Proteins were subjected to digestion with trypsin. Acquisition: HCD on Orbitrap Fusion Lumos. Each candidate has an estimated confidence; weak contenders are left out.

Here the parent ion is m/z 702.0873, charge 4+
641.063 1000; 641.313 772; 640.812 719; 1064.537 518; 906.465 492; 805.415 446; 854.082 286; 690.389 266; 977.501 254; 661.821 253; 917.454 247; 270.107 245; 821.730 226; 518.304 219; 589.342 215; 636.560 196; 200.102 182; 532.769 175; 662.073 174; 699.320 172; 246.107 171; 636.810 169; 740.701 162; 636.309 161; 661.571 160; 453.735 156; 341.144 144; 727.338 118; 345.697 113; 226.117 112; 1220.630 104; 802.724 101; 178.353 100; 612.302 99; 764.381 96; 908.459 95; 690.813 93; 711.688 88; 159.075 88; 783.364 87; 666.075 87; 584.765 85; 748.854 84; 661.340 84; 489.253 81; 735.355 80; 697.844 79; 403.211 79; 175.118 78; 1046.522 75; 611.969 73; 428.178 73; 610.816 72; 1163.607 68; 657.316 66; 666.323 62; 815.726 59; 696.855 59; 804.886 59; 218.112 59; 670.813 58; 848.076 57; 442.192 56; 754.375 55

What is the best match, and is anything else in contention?
SGTPGDASGNKPQTDATGVSATDTASQKR (99%)

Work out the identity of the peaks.
159.075 [int(GT)] | 175.118 [y1] | 218.112 [a3] | 226.117 [int(PQ)] | 246.107 [b3] | 270.107 [int(PGD)] | 341.144 [int(PGDA)] | 345.697 [y6++] | 403.211 [y7++] | 428.178 [int(PGDAS)] | 442.192 [int(PQTD)] | 453.735 [y8++] | 489.253 [y9++] | 518.304 [y4] | 532.769 [y10++] | 589.342 [y5] | 610.816 [y12++] | 611.969 [y18+++] | 612.302 [y18+++ iso1] | 640.812 [y26++++] | 641.063 [y26++++ iso1] | 641.313 [y26++++ iso2] | 661.340 [y13++] | 666.075 [y27++++] | 666.323 [y27++++ iso1] | 690.389 [y6] | 696.855 [y14++] | 711.688 [y21+++] | 740.701 [y22+++] | 754.375 [y15++] | 764.381 [y23+++] | 802.724 [y24+++] | 804.886 [y16++] | 805.415 [y7] | 821.730 [y25+++] | 854.082 [y26+++] | 906.465 [y8] | 917.454 [y18++] | 977.501 [y9] | 1046.522 [y10-H2O] | 1064.537 [y10] | 1163.607 [y11] | 1220.630 [y12]